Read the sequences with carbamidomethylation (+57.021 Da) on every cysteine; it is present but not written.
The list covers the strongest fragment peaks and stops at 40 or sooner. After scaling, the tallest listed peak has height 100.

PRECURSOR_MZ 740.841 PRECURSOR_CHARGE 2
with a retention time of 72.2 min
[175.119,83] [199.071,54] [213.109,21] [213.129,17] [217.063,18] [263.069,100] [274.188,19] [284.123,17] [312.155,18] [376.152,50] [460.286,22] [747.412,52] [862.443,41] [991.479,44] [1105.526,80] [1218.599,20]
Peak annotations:
m/z 175.119: y1
m/z 274.188: y2
m/z 460.286: y4
m/z 747.412: y6
m/z 862.443: y7
m/z 991.479: y8
m/z 1105.526: y9
m/z 1218.599: y10
m/z 263.069: b2
m/z 376.152: b3
m/z 199.071: b2-CH4SO
m/z 312.155: b3-CH4SO
Interpretation: M[Oxidation]DLNEDTWSVVR [99%]
Modified residues: oxidation on M1 | Theoretical neutral mass: 1479.6664 Da | Explained intensity: 89% | Bonds covered: 8 of 11 | Protein: Transcription termination/antitermination protein NusG (nusG, A0A2T7WZ30) | Residues the ladder does not order: M1-D2, T7-W8, S9-V10

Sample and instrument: The sample was obtained from Microbacterium sp. LEw-1055. Digest: trypsin. Instrument of acquisition: Q Exactive HF.